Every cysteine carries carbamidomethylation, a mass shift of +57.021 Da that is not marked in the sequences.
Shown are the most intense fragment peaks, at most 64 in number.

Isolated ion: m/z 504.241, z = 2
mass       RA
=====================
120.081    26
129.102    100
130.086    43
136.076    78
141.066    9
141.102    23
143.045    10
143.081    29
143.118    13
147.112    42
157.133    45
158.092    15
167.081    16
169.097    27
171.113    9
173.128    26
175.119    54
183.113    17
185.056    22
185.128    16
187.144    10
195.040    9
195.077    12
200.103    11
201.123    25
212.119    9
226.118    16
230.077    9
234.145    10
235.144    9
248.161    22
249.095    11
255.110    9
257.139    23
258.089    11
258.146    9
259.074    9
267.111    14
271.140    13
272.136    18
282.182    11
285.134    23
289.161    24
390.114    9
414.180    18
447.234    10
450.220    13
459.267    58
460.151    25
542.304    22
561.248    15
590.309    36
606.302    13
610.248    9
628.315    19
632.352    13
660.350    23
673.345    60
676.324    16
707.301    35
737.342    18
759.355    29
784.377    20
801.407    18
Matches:
#1 AAQM[Oxidation]MGINR [leaning]
#2 AAQMM[Oxidation]GINR [doubtful]
Source protein: DNA-binding protein Fis (fis, B4EX21)
Observed mass: 1006.467 Da
Fragment annotation for the first candidate: 143.081 -> b_2, 158.092 -> y_1-NH3, 175.119 -> y_1, 271.140 -> b_3, 272.136 -> y_2-NH3, 289.161 -> y_2, 459.267 -> y_4, 590.309 -> y_5, 673.345 -> y_6-CH4SO, 737.342 -> y_6, 801.407 -> y_7-CH4SO

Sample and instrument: Organisms in this study: Candida albicans and Proteus mirabilis HI4320. Proteins were subjected to digestion with trypsin. MS instrument: Q Exactive HF.